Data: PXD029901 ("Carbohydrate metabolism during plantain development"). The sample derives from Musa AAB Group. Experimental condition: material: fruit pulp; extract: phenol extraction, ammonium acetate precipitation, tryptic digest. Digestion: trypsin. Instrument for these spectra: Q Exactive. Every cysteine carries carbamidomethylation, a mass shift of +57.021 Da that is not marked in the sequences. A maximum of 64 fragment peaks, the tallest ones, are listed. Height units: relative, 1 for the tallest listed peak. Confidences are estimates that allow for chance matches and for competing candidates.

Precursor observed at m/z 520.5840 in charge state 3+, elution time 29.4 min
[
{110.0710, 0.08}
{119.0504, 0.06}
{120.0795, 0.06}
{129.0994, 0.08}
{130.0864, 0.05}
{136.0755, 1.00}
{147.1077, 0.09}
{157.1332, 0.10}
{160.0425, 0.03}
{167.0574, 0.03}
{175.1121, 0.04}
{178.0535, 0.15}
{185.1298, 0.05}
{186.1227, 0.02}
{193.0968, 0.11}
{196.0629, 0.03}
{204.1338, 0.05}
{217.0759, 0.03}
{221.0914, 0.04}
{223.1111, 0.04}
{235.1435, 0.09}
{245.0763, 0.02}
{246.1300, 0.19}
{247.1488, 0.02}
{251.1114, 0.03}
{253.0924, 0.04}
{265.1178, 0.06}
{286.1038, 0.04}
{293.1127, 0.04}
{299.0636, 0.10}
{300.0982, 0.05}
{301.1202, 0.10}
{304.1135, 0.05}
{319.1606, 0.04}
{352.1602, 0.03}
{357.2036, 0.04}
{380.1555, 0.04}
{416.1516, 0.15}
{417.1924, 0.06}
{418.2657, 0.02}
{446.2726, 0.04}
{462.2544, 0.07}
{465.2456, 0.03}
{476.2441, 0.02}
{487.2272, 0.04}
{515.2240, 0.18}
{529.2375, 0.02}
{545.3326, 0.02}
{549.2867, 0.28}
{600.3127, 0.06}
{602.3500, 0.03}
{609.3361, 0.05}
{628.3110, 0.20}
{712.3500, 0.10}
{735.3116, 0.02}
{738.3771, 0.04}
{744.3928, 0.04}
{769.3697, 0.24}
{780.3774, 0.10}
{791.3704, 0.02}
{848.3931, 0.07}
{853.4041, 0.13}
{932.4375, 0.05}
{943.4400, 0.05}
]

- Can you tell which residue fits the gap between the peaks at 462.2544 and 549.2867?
  The gap is 87.0323, which matches serine (S), residue mass 87.0320.

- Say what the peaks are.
  110.0710 is imm(H), 130.0864 is y1-NH3, 136.0755 is imm(Y), 193.0968 is int YG-CO, 221.0914 is int YG, 253.0924 is int HD, 286.1038 is int SSE-H2O, 304.1135 is int SSE, 352.1602 is int HDV, 416.1516 is b3, 462.2544 is y4, 465.2456 is int HDVL, 487.2272 is a4, 515.2240 is b4, 549.2867 is y5, 600.3127 is a5, 628.3110 is b5, 712.3500 is y6, 769.3697 is y7, 791.3704 is b6, 848.3931 is b7, 932.4375 is y8

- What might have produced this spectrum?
  YHDVLYGYSSEVK
Reliability: 0.99
Runners-up: n/a